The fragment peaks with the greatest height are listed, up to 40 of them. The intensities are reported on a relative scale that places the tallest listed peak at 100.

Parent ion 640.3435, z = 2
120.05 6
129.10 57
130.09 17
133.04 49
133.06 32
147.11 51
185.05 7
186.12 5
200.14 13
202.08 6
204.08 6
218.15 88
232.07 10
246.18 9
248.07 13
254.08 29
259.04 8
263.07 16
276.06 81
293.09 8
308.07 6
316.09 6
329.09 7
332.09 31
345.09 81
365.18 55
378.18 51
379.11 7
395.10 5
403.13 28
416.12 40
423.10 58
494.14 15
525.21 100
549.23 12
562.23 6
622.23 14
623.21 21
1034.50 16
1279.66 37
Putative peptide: GKW[Trp->Kynurenin]ERPFEVK [unlikely, 35%]; other [likely, 65%]
Neutral mass: 1278.672 Da
Fragment ions: 129.10 y(1)-H2O, 147.11 y(1), 130.09 y(1)-NH3, 1034.50 b(8), 246.18 y(2), 186.12 b(2)

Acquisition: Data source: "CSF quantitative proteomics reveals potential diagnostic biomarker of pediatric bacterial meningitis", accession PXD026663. The sample is from Homo sapiens. Conditions of this sample: material: cerebrospinal fluid. The digest was prepared with trypsin. The experiment used Q Exactive as its mass spectrometer. Note that fragments of known charge are reported as if singly charged.